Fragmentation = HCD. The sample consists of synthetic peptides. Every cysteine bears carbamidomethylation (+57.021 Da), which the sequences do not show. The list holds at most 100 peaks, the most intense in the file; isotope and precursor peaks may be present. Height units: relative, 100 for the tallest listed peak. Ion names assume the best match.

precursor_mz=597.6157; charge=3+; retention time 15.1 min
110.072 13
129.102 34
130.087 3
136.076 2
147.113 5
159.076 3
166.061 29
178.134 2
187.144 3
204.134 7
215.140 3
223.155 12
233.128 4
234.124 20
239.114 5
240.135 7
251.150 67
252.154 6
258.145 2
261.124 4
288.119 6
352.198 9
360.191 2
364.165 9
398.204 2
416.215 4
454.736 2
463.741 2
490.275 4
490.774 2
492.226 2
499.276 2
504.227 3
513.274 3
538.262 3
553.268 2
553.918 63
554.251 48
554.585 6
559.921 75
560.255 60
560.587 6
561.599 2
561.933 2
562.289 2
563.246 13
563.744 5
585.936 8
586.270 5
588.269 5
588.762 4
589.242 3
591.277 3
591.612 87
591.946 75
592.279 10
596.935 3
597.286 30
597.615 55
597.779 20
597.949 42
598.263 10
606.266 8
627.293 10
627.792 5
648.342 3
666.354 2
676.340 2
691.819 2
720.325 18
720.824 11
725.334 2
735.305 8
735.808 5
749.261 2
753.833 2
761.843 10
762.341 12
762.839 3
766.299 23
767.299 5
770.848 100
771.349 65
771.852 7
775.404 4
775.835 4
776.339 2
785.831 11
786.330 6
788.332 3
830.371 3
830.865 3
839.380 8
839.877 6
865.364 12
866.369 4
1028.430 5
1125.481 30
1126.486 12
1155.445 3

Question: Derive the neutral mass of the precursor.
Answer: A neutral mass of 1789.825 Da follows from (m/z − 1.00728) × 3.

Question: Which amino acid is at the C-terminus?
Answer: It is lysine (K).

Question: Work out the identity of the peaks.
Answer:
- y1 +K, 147.113
- y2 +G, 204.134
- y3 +C, 364.165
- y4 +Q, 492.226
- y5 +N, 606.266
- y6 +C, 766.299
- y7 +V, 865.364
- y8 +Y, 1028.430
- y9 +P, 1125.481
- y9++, 563.246
- y10++ +K, 627.293
- y11++ +E, 691.819
- y12++ +G, 720.325
- y13++ +T, 770.848
- y14++ +H, 839.380
- y14+++, 559.921
- b2 +IH, 251.150
- b3 +T, 352.198
- b5 +GE, 538.262
- b6 +K, 666.354
- b8++ +PY, 463.741
- b9++ +V, 513.274
- y1-H2O, 129.102
- y1-NH3, 130.087
- y5-NH3, 589.242
- y13-H2O++, 761.843
- y13-NH3++, 762.341
- y14-H2O++, 830.371
- b6-H2O, 648.342
- b8-H2O++, 454.736
- a2, 223.155
- prec-H2O+++, 591.612
- prec+++, 597.615
- int. TG, 159.076
- int. PY-CO, 233.128
- int. HT, 239.114
- int. EK-H2O, 240.135
- int. EK, 258.145
- int. PY, 261.124
- int. TGE, 288.119
- int. PYV, 360.191
- int. TGEK, 416.215
- immonium H, 110.072
- immonium Y, 136.076
- b2 M+1, 252.154
- y14+++ M+1, 560.255
- y14+++ M+2, 560.587
- y9++ M+1, 563.744
- prec-H2O+++ M+1, 591.946
- prec-H2O+++ M+2, 592.279
- prec+++ M+1, 597.949
- y10++ M+1, 627.792
- y12++ M+1, 720.824
- y13-NH3++ M+1, 762.839
- y6 M+1, 767.299
- y13++ M+1, 771.349
- y13++ M+2, 771.852
- y14-H2O++ M+1, 830.865
- y14++ M+1, 839.877
- y7 M+1, 866.369
- y9 M+1, 1126.486

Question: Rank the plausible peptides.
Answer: IHTGEKPYVCNQCGK
Confidence: 0.99
Next best: none